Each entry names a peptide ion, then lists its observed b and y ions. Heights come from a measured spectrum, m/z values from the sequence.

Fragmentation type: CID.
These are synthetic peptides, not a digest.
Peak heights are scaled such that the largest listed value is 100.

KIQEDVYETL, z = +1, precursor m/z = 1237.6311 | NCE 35
Ion at 362.192, int. 1 y3+;
Ion at 370.245, int. 1 b3+;
Ion at 499.287, int. 4 b4+;
Ion at 525.255, int. 1 y4+;
Ion at 614.314, int. 19 b5+;
Ion at 624.324, int. 1 y5+;
Ion at 713.383, int. 39 b6+;
Ion at 739.351, int. 1 y6+;
Ion at 868.393, int. 1 y7+;
Ion at 876.446, int. 45 b7+;
Ion at 996.452, int. 5 y8+;
Ion at 1005.489, int. 100 b8+;
Ion at 1106.536, int. 92 b9+;
Ion at 1109.536, int. 2 y9+

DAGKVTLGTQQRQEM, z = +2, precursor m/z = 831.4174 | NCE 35
Ion at 244.093, int. 1 b3+;
Ion at 279.101, int. 1 y2+;
Ion at 343.198, int. 1 b7++;
Ion at 371.708, int. 1 b8++;
Ion at 372.188, int. 9 b4+;
Ion at 407.159, int. 1 y3+;
Ion at 422.232, int. 1 b9++;
Ion at 471.256, int. 25 b5+;
Ion at 486.261, int. 1 b10++;
Ion at 489.227, int. 1 y8++;
Ion at 545.769, int. 1 y9++;
Ion at 550.291, int. 1 b11++;
Ion at 563.261, int. 13 y4+;
Ion at 572.304, int. 9 b6+;
Ion at 596.293, int. 1 y10++;
Ion at 628.341, int. 3 b12++;
Ion at 645.827, int. 1 y11++;
Ion at 685.388, int. 22 b7+;
Ion at 691.319, int. 16 y5+;
Ion at 692.371, int. 15 b13++;
Ion at 709.875, int. 8 y12++;
Ion at 738.385, int. 24 y13++;
Ion at 742.409, int. 7 b8+;
Ion at 756.892, int. 33 b14++;
Ion at 773.904, int. 80 y14++;
Ion at 819.378, int. 8 y6+;
Ion at 843.457, int. 2 b9+;
Ion at 920.425, int. 18 y7+;
Ion at 971.516, int. 5 b10+;
Ion at 977.447, int. 100 y8+;
Ion at 1090.531, int. 37 y9+;
Ion at 1099.574, int. 5 b11+;
Ion at 1191.579, int. 93 y10+;
Ion at 1255.675, int. 7 b12+;
Ion at 1290.647, int. 41 y11+;
Ion at 1383.734, int. 1 b13+;
Ion at 1418.742, int. 1 y12+;
Ion at 1475.763, int. 1 y13+;
Ion at 1512.776, int. 1 b14+

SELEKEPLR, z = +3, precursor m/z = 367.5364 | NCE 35
Ion at 175.119, int. 3 y1+;
Ion at 193.132, int. 11 y3++;
Ion at 217.082, int. 24 b2+;
Ion at 257.653, int. 1 y4++;
Ion at 288.203, int. 3 y2+;
Ion at 294.155, int. 2 b5++;
Ion at 321.700, int. 7 y5++;
Ion at 330.166, int. 3 b3+;
Ion at 358.677, int. 14 b6++;
Ion at 385.256, int. 22 y3+;
Ion at 386.222, int. 11 y6++;
Ion at 407.203, int. 1 b7++;
Ion at 442.764, int. 100 y7++;
Ion at 459.209, int. 3 b4+;
Ion at 463.745, int. 1 b8++;
Ion at 507.285, int. 8 y8++;
Ion at 514.298, int. 3 y4+;
Ion at 587.304, int. 2 b5+;
Ion at 642.393, int. 2 y5+;
Ion at 716.346, int. 2 b6+;
Ion at 771.436, int. 1 y6+;
Ion at 813.399, int. 1 b7+

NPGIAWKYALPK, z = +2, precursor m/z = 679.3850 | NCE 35
Ion at 212.103, int. 4 b2+;
Ion at 244.166, int. 28 y2+;
Ion at 269.124, int. 9 b3+;
Ion at 357.250, int. 9 y3+;
Ion at 360.226, int. 1 y6++;
Ion at 382.208, int. 7 b4+;
Ion at 384.214, int. 1 b7++;
Ion at 428.287, int. 5 y4+;
Ion at 453.246, int. 10 b5+;
Ion at 453.266, int. 10 y7++;
Ion at 465.745, int. 1 b8++;
Ion at 488.784, int. 3 y8++;
Ion at 501.264, int. 1 b9++;
Ion at 545.326, int. 7 y9++;
Ion at 557.806, int. 1 b10++;
Ion at 573.837, int. 42 y10++;
Ion at 591.350, int. 17 y5+;
Ion at 606.332, int. 2 b11++;
Ion at 622.364, int. 100 y11++;
Ion at 639.325, int. 8 b6+;
Ion at 719.445, int. 15 y6+;
Ion at 767.420, int. 4 b7+;
Ion at 905.524, int. 34 y7+;
Ion at 930.483, int. 3 b8+;
Ion at 976.561, int. 53 y8+;
Ion at 1001.520, int. 16 b9+;
Ion at 1089.646, int. 9 y9+;
Ion at 1114.604, int. 66 b10+;
Ion at 1146.667, int. 8 y10+;
Ion at 1211.657, int. 1 b11+;
Ion at 1243.720, int. 1 y11+

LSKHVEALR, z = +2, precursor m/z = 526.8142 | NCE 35
Ion at 175.119, int. 6 y1+;
Ion at 201.123, int. 1 b2+;
Ion at 283.176, int. 1 b5++;
Ion at 288.203, int. 2 y2+;
Ion at 294.179, int. 1 y5++;
Ion at 329.218, int. 7 b3+;
Ion at 359.240, int. 8 y3+;
Ion at 362.709, int. 32 y6++;
Ion at 383.216, int. 1 b7++;
Ion at 426.756, int. 29 y7++;
Ion at 439.758, int. 1 b8++;
Ion at 466.277, int. 7 b4+;
Ion at 470.272, int. 20 y8++;
Ion at 488.283, int. 22 y4+;
Ion at 565.346, int. 7 b5+;
Ion at 587.351, int. 35 y5+;
Ion at 694.388, int. 7 b6+;
Ion at 724.410, int. 100 y6+;
Ion at 765.425, int. 1 b7+;
Ion at 852.505, int. 3 y7+;
Ion at 878.509, int. 7 b8+;
Ion at 939.537, int. 1 y8+

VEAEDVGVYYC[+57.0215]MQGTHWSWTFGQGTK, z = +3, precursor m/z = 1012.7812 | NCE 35
Ion at 300.155, int. 1 b3+;
Ion at 305.182, int. 1 y3+;
Ion at 319.169, int. 1 y6++;
Ion at 429.198, int. 1 b4+;
Ion at 433.241, int. 1 y4+;
Ion at 490.262, int. 1 y5+;
Ion at 506.248, int. 1 y9++;
Ion at 544.225, int. 4 b5+;
Ion at 599.288, int. 1 y10++;
Ion at 637.330, int. 1 y6+;
Ion at 643.293, int. 5 b6+;
Ion at 667.817, int. 2 y11++;
Ion at 700.315, int. 4 b7+;
Ion at 718.341, int. 1 y12++;
Ion at 738.378, int. 2 y7+;
Ion at 746.852, int. 4 y13++;
Ion at 799.383, int. 7 b8+;
Ion at 810.881, int. 2 y14++;
Ion at 876.402, int. 3 y15++;
Ion at 924.457, int. 1 y8+;
Ion at 956.417, int. 8 y16++;
Ion at 962.447, int. 4 b9+;
Ion at 1037.949, int. 23 y17++;
Ion at 1119.480, int. 59 y18++;
Ion at 1125.510, int. 2 b10+;
Ion at 1149.983, int. 1 b19++;
Ion at 1169.014, int. 16 y19++;
Ion at 1197.525, int. 100 y20++;
Ion at 1197.569, int. 100 y10+;
Ion at 1200.507, int. 1 b20++;
Ion at 1247.059, int. 19 y21++;
Ion at 1285.541, int. 1 b11+;
Ion at 1302.552, int. 1 b22++;
Ion at 1304.573, int. 17 y22++;
Ion at 1334.628, int. 1 y11+;
Ion at 1366.581, int. 1 b23++;
Ion at 1369.094, int. 10 y23++;
Ion at 1395.092, int. 1 b24++;
Ion at 1404.613, int. 30 y24++;
Ion at 1416.581, int. 1 b12+;
Ion at 1435.675, int. 1 y12+;
Ion at 1445.615, int. 1 b25++;
Ion at 1469.134, int. 1 y25++;
Ion at 1492.697, int. 1 y13+;
Ion at 1544.640, int. 1 b13+;
Ion at 1601.661, int. 1 b14+;
Ion at 1702.709, int. 1 b15+;
Ion at 1751.796, int. 1 y15+;
Ion at 1839.768, int. 1 b16+;
Ion at 1911.827, int. 1 y16+

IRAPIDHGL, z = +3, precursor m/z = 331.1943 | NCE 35
Ion at 132.102, int. 3 y1+;
Ion at 135.600, int. 1 b2++;
Ion at 171.118, int. 1 b3++;
Ion at 189.123, int. 2 y2+;
Ion at 219.645, int. 24 b4++;
Ion at 221.108, int. 1 y4++;
Ion at 270.192, int. 6 b2+;
Ion at 276.187, int. 14 b5++;
Ion at 277.650, int. 1 y5++;
Ion at 326.177, int. 5 y6++;
Ion at 326.182, int. 5 y3+;
Ion at 341.230, int. 20 b3+;
Ion at 361.695, int. 7 y7++;
Ion at 402.230, int. 5 b7++;
Ion at 430.741, int. 13 b8++;
Ion at 438.282, int. 15 b4+;
Ion at 439.746, int. 38 y8++;
Ion at 441.209, int. 100 y4+;
Ion at 551.366, int. 1 b5+;
Ion at 554.293, int. 12 y5+;
Ion at 651.346, int. 1 y6+;
Ion at 666.393, int. 1 b6+;
Ion at 722.383, int. 1 y7+